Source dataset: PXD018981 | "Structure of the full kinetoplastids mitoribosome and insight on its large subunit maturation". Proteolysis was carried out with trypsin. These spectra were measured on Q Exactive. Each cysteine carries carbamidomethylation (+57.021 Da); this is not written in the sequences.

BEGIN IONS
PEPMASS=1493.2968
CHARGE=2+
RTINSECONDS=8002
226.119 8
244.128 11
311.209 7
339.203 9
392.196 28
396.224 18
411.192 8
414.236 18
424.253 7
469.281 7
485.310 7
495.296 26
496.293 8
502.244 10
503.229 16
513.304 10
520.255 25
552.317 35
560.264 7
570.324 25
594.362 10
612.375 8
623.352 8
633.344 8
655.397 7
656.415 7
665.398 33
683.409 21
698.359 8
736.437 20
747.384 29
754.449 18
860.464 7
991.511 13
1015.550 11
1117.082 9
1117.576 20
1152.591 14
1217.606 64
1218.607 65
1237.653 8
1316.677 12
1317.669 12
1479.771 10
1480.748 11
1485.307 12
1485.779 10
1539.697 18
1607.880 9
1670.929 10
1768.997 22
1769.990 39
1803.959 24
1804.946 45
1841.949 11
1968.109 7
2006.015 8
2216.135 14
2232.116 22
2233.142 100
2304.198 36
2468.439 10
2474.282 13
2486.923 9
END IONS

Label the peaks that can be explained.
{"b3-H2O": 226.119, "b3": 244.128, "b4-H2O": 339.203, "y3": 392.196, "b5-H2O": 396.224, "b5": 414.236, "internal LNIQ": 469.281, "a6": 485.310, "b6-H2O": 495.296, "y4-H2O": 502.244, "y4-NH3": 503.229, "b6": 513.304, "y4": 520.255, "b7-H2O": 552.317, "b7": 570.324, "y5": 633.344, "b8-H2O": 665.398, "b8": 683.409, "internal PEMLNI": 698.359, "b9-H2O": 736.437, "y6": 747.384, "b9": 754.449, "y7": 860.464, "y8": 991.511, "y10": 1217.606, "y10 13C": 1218.607, "y11": 1316.677, "b18": 1768.997, "b18 13C": 1769.990, "y15": 1803.959, "y17": 2006.015, "y19": 2232.116}

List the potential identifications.
AATLGVGIAPETTPVKYVPEMLNIQNMK (very strong, 99%)

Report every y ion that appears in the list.
y3, y4, y5, y6, y7, y8, y10, y11, y15, y17 and y19.

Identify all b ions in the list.
b3, b5, b6, b7, b8, b9 and b18.

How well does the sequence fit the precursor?
Calculation gives m/z 1493.2930, hence an error of +2.5 ppm.